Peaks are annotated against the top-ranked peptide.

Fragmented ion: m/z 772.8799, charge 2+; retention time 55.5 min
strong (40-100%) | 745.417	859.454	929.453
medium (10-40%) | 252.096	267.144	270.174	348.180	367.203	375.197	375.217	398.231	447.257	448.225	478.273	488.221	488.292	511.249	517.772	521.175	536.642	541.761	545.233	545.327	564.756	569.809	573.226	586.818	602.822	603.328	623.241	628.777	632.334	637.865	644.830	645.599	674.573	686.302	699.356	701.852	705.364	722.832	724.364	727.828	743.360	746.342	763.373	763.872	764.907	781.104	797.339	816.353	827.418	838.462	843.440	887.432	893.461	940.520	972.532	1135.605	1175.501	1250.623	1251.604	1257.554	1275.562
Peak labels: [(447.257, "y4"), (478.273, "y9-NH3++"), (545.233, "a4"), (573.226, "b4"), (632.334, "y6"), (699.356, "y12++"), (745.417, "y7"), (763.872, "precursor-H2O++"), (859.454, "y8"), (972.532, "y9"), (1135.605, "y10"), (1250.623, "y11")]
Proposed sequence: FFN(deam)YINLNAVSNK
Certainty: very high, 99%
Alternatives: none in contention
Formula: C72H105N17O21; Calculated mass: 1543.7671 Da; Error: -14.1 ppm; Explained intensity: 27%; Cleavages seen: 8 of 12; Observed mass: 1543.745 Da

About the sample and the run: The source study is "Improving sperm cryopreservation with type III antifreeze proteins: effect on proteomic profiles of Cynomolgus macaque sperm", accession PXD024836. The sample was digested using trypsin. Measurements were performed with timsTOF Pro as the instrument.